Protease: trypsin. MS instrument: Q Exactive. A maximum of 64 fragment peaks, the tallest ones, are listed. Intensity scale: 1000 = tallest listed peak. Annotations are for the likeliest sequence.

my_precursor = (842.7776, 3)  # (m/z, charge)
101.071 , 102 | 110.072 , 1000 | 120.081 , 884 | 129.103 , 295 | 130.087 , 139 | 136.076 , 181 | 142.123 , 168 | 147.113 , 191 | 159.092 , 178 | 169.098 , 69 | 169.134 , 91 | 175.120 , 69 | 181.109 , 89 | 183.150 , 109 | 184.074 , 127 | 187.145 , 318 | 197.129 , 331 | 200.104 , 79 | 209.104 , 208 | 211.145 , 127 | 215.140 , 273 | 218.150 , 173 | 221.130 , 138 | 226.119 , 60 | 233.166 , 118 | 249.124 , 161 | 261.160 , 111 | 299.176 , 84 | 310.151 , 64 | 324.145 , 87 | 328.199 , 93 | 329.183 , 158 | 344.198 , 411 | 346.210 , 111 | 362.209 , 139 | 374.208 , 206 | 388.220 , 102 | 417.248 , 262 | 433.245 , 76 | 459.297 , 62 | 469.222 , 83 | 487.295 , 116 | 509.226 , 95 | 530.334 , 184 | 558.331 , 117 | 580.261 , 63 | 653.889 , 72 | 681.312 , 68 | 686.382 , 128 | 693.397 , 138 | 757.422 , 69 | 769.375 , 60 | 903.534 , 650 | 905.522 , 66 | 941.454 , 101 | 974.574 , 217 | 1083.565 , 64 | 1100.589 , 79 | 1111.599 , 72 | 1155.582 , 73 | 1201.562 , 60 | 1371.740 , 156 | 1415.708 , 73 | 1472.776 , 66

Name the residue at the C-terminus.
The residue is lysine (K).

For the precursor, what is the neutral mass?
2525.311 Da, where the mass equals 3 times (m/z − 1.00728).

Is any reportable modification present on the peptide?
Negative.

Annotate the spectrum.
* 110.07 = Imm-H
* 120.08 = Imm-F
* 903.53 = y8
* 344.20 = b3-H2O
* 197.13 = b2-H2O
* 187.15 = a2
* 129.10 = y1-H2O
* 215.14 = b2
* 417.25 = y4
* 974.57 = y9
* 209.10 = int(HA)
* 374.21 = int(PLY)
* 147.11 = y1
* 530.33 = y5
* 136.08 = Imm-Y
* 159.09 = Imm-W
* 218.15 = y2
* 249.12 = int(TF)
* 329.18 = y3-NH3
* 1371.74 = y12
* 130.09 = y1-NH3
* 362.21 = b3
* 221.13 = int(TF-CO)
* 693.40 = y6
* 686.38 = y12++
* 211.15 = int(PL)
* 233.17 = int(FL-CO)
* 558.33 = int(PLYLA)
* 487.30 = int(PLYL)
* 346.21 = y3
* 261.16 = int(FL)
* 183.15 = int(PL-CO)
* 101.07 = Imm-Q
* 509.23 = int(ANWH)
* 328.20 = y3-H2O
* 181.11 = int(HA-CO)
* 324.15 = int(WH)
* 469.22 = int(PYHA)
* 200.10 = int(AQ)
* 433.25 = int(TFLA)
* 1155.58 = b10
* 1415.71 = b12
* 169.10 = int(AP)
* 1472.78 = y13
* 310.15 = int(HAT)

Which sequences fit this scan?
1) ITFLANWHATPYHAPLYLAQAK 99%